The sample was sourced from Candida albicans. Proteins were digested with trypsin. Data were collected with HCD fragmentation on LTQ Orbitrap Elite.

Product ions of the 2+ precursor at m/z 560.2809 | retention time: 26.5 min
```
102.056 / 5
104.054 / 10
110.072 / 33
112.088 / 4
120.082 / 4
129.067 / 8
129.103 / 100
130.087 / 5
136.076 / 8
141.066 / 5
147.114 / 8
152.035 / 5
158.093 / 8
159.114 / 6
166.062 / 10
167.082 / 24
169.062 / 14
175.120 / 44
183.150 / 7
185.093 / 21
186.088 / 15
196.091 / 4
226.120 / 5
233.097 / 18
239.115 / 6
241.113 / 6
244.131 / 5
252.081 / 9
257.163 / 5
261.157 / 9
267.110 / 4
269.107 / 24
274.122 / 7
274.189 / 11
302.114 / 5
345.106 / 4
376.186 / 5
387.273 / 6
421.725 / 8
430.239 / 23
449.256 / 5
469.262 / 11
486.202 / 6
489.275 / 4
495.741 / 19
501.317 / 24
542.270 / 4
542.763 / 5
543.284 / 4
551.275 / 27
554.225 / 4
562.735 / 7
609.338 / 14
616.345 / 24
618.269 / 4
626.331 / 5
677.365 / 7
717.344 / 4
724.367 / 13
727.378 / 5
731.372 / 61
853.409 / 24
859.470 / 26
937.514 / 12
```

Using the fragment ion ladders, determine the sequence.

Precursor (2+) at m/z 560.2809: neutral mass 1118.547 Da.

y fragments, read from the C-terminus, starting with one water and one proton (19.018):
y1 175.120: +156.102 = R
y2 274.189: +99.069 = V
y3 387.273: +113.084 = L/I
y4 501.317: +114.044 = N
y5 616.345: +115.028 = D
y6 731.372: +115.027 = D
y7 859.470: +128.098 = K
Taking the last y ion from MH+ leaves 260.08 = perhaps E + M (order unknown)

These singly charged ions give only part of the sequence: [260.08]KDDNLVR. Leu and Ile weigh the same, so both are written L.

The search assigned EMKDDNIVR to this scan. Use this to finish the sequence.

260.08: EM, 260.083 by calculation
Peptide mass: 1118.539 Da (calculated).

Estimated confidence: 0.99
Assigned peaks:
* 175.120 = y1
* 274.189 = y2
* 387.273 = y3
* 501.317 = y4
* 616.345 = y5
* 731.372 = y6
* 859.470 = y7
* 430.239 = y7++
* 158.093 = y1-NH3
* 257.163 = y2-NH3
* 421.725 = y7-NH3++
* 486.202 = b4-H2O
* 102.056 = a1
* 233.097 = a2
* 551.275 = prec-H2O++
* 345.106 = DDN internal
* 104.054 = immonium M
* 112.088 = immonium R-NH3